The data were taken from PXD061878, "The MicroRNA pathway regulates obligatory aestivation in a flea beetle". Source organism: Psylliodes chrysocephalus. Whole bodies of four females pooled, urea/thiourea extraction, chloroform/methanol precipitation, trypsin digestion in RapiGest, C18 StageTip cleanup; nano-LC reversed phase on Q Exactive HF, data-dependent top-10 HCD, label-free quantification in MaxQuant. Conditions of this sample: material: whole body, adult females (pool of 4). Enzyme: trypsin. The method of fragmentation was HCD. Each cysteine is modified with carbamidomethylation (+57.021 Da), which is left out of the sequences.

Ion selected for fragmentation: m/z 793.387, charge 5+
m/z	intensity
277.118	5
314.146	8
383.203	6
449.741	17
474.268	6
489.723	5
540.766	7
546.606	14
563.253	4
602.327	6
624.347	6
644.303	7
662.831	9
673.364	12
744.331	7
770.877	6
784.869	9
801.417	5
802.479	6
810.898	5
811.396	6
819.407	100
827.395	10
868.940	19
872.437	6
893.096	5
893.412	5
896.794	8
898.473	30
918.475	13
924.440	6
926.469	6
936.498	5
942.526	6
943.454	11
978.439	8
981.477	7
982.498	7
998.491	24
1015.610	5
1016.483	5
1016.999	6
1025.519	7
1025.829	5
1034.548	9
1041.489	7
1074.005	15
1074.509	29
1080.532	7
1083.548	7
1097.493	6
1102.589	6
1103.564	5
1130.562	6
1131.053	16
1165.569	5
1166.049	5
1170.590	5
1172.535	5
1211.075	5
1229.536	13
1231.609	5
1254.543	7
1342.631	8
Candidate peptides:
1. NQAPDAFYAFELLESTGICVVPGSGFGQRPGTHHFR (90%)
PTMs: only the fixed ones
Backbone bonds with an ion: 10 of 35
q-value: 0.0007
Order not shown by the fragments: N1-A3, P4-F7, Y8-A9, F10-E11, L12-T16, G17-I18, G23-R36
What each peak is: b3+ = 314.146; y15+++ = 546.606; b7+ = 744.331; y14++ = 770.877; y15-NH3++ = 810.898; y15-NH3++ isotope = 811.396; y15++ = 819.407; y16++ = 868.940; y17++ = 918.475; b9+ = 978.439; y18++ = 998.491; y20++ = 1083.548; b11+ = 1254.543